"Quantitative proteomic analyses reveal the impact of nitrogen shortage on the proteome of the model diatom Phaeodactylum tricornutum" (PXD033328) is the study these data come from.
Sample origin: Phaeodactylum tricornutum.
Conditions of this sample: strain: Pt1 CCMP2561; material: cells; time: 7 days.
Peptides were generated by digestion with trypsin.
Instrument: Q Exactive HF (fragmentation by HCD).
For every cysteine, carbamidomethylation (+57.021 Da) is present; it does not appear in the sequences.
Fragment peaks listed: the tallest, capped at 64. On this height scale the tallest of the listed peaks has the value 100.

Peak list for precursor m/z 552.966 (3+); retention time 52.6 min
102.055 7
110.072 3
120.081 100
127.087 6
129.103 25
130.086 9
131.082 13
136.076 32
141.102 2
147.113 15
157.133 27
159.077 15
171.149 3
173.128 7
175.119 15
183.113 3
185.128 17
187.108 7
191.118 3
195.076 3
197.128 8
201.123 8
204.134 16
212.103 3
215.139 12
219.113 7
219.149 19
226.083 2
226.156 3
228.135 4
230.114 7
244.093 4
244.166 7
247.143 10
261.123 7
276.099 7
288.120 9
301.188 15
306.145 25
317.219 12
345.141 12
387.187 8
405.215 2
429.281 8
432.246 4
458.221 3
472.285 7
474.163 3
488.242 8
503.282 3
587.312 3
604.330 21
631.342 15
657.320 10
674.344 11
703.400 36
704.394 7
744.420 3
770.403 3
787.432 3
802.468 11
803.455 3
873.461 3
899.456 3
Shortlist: {"ALITQDVEISDK[Carbamyl]GPK": "85%"}
Calculated monoisotopic mass: 1655.8730 Da
Matched intensity: 24%
Bond coverage: 8 of 14
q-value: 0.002
Source protein: FAD/NAD(P)-binding domain-containing protein (PTTT1_LOCUS10684, A0A8J9TGN5)
Taxon: Phaeodactylum tricornutum
What each peak is:
147.113 y1
244.166 y2
301.188 y3
472.285 y4
587.312 y5
674.344 y6
787.432 y7
185.128 b2
129.103 y1-H2O
130.086 y1-NH3
226.156 y2-H2O
228.135 y4-NH3(2+)
657.320 y6-NH3
770.403 y7-NH3
899.456 y8-NH3
157.133 a2
102.055 Imm-E